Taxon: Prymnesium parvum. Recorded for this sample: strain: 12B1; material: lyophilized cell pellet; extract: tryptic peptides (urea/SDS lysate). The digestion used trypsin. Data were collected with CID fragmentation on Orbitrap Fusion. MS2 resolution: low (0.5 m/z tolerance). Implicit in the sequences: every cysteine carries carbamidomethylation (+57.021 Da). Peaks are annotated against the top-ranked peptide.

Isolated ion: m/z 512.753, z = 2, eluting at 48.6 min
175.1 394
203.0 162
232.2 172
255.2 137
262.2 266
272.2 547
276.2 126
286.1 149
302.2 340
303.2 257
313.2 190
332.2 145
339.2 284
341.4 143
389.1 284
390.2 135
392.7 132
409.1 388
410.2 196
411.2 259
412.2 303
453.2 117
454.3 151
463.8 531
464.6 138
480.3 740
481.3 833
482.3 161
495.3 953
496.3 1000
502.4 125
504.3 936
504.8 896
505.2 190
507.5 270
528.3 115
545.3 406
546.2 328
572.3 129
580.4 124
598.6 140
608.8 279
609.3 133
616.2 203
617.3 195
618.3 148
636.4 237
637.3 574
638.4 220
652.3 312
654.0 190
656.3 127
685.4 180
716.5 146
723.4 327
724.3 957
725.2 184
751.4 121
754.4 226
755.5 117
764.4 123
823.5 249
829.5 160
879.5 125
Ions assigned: 175.1 -> a2 or y1 | 203.0 -> b2 | 262.2 -> y2 | 302.2 -> b3 | 389.1 -> b4 | 409.1 -> y3 | 480.3 -> y4 | 545.3 -> b6 | 636.4 -> y6 | 723.4 -> y7
Rank 1: SDVSGVAFSR (secure)
PTMs: none
Elemental formula: C43H69N13O16
Theoretical neutral mass: 1023.4985 Da
Share of listed intensity explained: 19%
Bond coverage: 6 of 9
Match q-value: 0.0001
Protein: Pyruvate, water dikinase (AB1Y20_008811, A0AB34IRL0)
Protein positions: 230-239
Order not fixed by the main ion series: S1-D2, G5-V6, S9-R10